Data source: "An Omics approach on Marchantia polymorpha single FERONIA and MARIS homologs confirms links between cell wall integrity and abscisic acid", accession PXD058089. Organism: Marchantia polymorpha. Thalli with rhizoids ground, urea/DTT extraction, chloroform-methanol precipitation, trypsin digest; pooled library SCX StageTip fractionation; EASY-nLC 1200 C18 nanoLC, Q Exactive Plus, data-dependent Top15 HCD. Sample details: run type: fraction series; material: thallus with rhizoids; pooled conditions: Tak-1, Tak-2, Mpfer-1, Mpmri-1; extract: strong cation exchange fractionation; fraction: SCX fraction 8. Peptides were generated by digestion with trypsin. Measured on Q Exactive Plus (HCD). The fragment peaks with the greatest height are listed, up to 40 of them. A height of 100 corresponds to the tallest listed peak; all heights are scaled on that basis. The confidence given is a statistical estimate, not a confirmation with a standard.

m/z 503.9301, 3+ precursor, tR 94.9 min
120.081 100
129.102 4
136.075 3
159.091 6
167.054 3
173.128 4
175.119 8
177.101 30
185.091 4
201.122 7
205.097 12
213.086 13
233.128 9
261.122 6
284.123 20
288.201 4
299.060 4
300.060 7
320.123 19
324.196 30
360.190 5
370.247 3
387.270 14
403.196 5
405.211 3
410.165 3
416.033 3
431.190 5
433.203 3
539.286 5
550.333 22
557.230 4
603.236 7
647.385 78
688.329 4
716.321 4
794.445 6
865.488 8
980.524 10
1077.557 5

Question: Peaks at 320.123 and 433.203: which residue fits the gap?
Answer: Taking the difference yields 113.080, in agreement with leucine or isoleucine (L/I), residue mass 113.084.

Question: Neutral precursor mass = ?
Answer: 1508.768 Da [(m/z − 1.00728) × 3].

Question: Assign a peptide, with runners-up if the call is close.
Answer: GFDLPDAFPYVLR (0.99)

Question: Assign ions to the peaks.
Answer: 120.081 [Imm-F]; 136.075 [Imm-Y]; 175.119 [y1]; 177.101 [a2]; 185.091 [int(PD-CO)]; 205.097 [b2]; 213.086 [int(PD)]; 233.128 [int(PY-CO)]; 261.122 [int(PY)]; 284.123 [int(PDA)]; 288.201 [y2]; 320.123 [b3]; 324.196 [y5++]; 360.190 [int(PYV)]; 370.247 [y3-NH3]; 387.270 [y3]; 405.211 [a4]; 431.190 [int(PDAF)]; 433.203 [b4]; 539.286 [y9++]; 550.333 [y4]; 647.385 [y5]; 688.329 [a7]; 716.321 [b7]; 794.445 [y6]; 865.488 [y7]; 980.524 [y8]

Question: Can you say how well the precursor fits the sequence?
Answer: From the calculated m/z, 503.9294, an error of +1.4 ppm follows.

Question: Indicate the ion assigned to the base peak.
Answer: The signal at m/z 120.081 corresponds to Imm-F, namely the immonium ion of phenylalanine.

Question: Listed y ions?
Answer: y1, y2, y3, y4, y5, y6, y7, y8 and y9.

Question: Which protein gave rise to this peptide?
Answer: Uncharacterized protein (Mp_3g21250, A0AAF6B364), residues 239 to 251 (shared; other genes: 1).